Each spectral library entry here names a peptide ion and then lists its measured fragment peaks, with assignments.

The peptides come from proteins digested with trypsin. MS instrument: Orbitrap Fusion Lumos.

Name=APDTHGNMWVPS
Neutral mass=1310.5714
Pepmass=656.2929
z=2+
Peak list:
  <peak mz="130.065" i="6"/>
  <peak mz="159.091" i="8"/> imm(W)
  <peak mz="185.091" i="2"/> y2-H2O
  <peak mz="203.102" i="100"/> y2
  <peak mz="302.170" i="3"/> y3
  <peak mz="451.194" i="2"/> PDTH internal
  <peak mz="456.191" i="2"/>
  <peak mz="522.230" i="4"/> b5
  <peak mz="579.249" i="2"/> b6
  <peak mz="622.257" i="2"/> PDTHGN internal
  <peak mz="626.250" i="1"/>
  <peak mz="676.268" i="1"/> b7-NH3
  <peak mz="693.296" i="4"/> b7
  <peak mz="725.309" i="2"/>
  <peak mz="727.299" i="2"/>
  <peak mz="748.339" i="6"/>
  <peak mz="753.299" i="5"/>
  <peak mz="796.345" i="3"/>
  <peak mz="807.305" i="2"/> b8-NH3
  <peak mz="824.333" i="16"/> b8
  <peak mz="826.361" i="1"/>
  <peak mz="834.349" i="3"/>
  <peak mz="881.351" i="2"/>
  <peak mz="893.364" i="2"/>
  <peak mz="911.383" i="2"/>
  <peak mz="939.374" i="8"/>
  <peak mz="965.380" i="1"/>
  <peak mz="965.393" i="3"/>
  <peak mz="966.419" i="3"/>
  <peak mz="980.423" i="5"/>
  <peak mz="982.418" i="18"/> a9
  <peak mz="992.403" i="2"/> b9-H2O
  <peak mz="993.393" i="5"/> b9-NH3
  <peak mz="1010.414" i="27"/> b9
  <peak mz="1038.436" i="2"/>
  <peak mz="1038.445" i="1"/>
  <peak mz="1063.477" i="2"/>
  <peak mz="1081.483" i="8"/> a10
  <peak mz="1092.461" i="5"/> b10-NH3
  <peak mz="1109.478" i="20"/> b10
$$$$
Conf.: 99%

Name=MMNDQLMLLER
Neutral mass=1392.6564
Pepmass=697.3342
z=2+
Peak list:
  <peak mz="102.055" i="21"/> imm(E)
  <peak mz="104.053" i="31"/> imm(M)
  <peak mz="120.081" i="22"/>
  <peak mz="129.102" i="17"/>
  <peak mz="142.068" i="14"/>
  <peak mz="175.119" i="36"/> y1
  <peak mz="182.129" i="24"/>
  <peak mz="183.113" i="26"/>
  <peak mz="187.090" i="60"/>
  <peak mz="199.107" i="14"/>
  <peak mz="200.139" i="33"/>
  <peak mz="227.102" i="27"/>
  <peak mz="235.093" i="55"/> a2
  <peak mz="263.088" i="22"/> b2
  <peak mz="286.124" i="14"/>
  <peak mz="304.161" i="18"/> y2
  <peak mz="356.144" i="17"/>
  <peak mz="417.245" i="27"/> y3
  <peak mz="423.187" i="16"/>
  <peak mz="528.261" i="19"/>
  <peak mz="530.330" i="37"/> y4
  <peak mz="545.286" i="78"/>
  <peak mz="552.232" i="16"/>
  <peak mz="661.369" i="78"/> y5
  <peak mz="687.848" i="17"/>
  <peak mz="692.356" i="19"/>
  <peak mz="693.357" i="24"/>
  <peak mz="774.454" i="61"/> y6
  <peak mz="805.436" i="13"/>
  <peak mz="806.446" i="33"/>
  <peak mz="822.396" i="63"/>
  <peak mz="885.488" i="17"/> y7-NH3
  <peak mz="902.513" i="47"/> y7
  <peak mz="935.482" i="21"/>
  <peak mz="1017.538" i="45"/> y8
  <peak mz="1036.530" i="38"/>
  <peak mz="1114.554" i="17"/> y9-NH3
  <peak mz="1131.580" i="100"/> y9
  <peak mz="1165.571" i="64"/>
  <peak mz="1262.624" i="21"/> y10
$$$$
Conf.: 99%